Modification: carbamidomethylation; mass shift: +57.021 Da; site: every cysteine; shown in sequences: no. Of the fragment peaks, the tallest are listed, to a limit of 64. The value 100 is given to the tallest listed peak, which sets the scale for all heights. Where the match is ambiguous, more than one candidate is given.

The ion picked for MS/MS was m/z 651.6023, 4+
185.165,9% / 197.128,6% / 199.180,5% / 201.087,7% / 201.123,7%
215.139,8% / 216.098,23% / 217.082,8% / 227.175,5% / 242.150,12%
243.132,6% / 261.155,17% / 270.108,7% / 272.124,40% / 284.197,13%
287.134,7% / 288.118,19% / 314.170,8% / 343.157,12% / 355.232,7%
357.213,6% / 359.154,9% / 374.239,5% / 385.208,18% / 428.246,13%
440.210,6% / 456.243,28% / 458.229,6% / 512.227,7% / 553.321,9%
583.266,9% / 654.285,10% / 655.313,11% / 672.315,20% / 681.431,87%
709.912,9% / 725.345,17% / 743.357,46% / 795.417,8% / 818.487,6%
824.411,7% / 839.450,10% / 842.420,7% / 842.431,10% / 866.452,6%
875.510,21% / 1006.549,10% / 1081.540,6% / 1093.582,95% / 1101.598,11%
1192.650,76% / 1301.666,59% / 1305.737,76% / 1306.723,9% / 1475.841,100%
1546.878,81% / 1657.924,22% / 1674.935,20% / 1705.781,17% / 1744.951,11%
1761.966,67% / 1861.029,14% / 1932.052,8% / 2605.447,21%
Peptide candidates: {"AAELASEAVSQAGILVSMGHPPLLNK": "99%"}
Modified residues: none; Elemental formula: C114H191N31O36S; Theoretical neutral mass: 2602.3789 Da; Mass error: +0.5 ppm; Matched intensity: 78%; Bond coverage: 19 of 25; Order taken from the database: A1-E3, S6-E7, P21-L23, N25-K26
Fragment annotation: internal IL-CO at 199.180, internal AE at 201.087, internal EL-CO at 215.139, internal SQ at 216.098, internal SE at 217.082, internal IL at 227.175, internal AGI at 242.150, internal EL at 243.132, y2 at 261.155, internal ASE-H2O at 270.108, b3 at 272.124, internal GIL at 284.197, internal SQA at 287.134, internal ASE at 288.118, internal AEL at 314.170, internal AGIL at 355.232, y3-NH3 at 357.213, internal ASEA at 359.154, y3 at 374.239, b4 at 385.208, b5 at 456.243, b7 at 672.315, y6 at 681.431, y13^2 at 709.912, b8-H2O at 725.345, b8 at 743.357, y7 at 818.487, b9-H2O at 824.411, b9 at 842.420, y8 at 875.510, y9 at 1006.549, y10 at 1093.582, y11 at 1192.650, y12 at 1305.737, y14 at 1475.841, y15 at 1546.878, y16 at 1674.935, y17-NH3 at 1744.951, y17 at 1761.966, y18 at 1861.029

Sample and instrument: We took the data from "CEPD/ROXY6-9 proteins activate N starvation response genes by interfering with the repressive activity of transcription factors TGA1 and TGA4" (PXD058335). Sampled organism(s): Arabidopsis thaliana. Experimental condition: strain: Col-0; material: root; treatment: biotin 150 µM, 1 h; extract: streptavidin pull-down of biotinylated proteins. Enzyme used for proteolysis: trypsin. Acquisition instrument: Q Exactive HF. These are deconvoluted peaks, so an ion of higher charge, the precursor included, can appear at its 1+ m/z.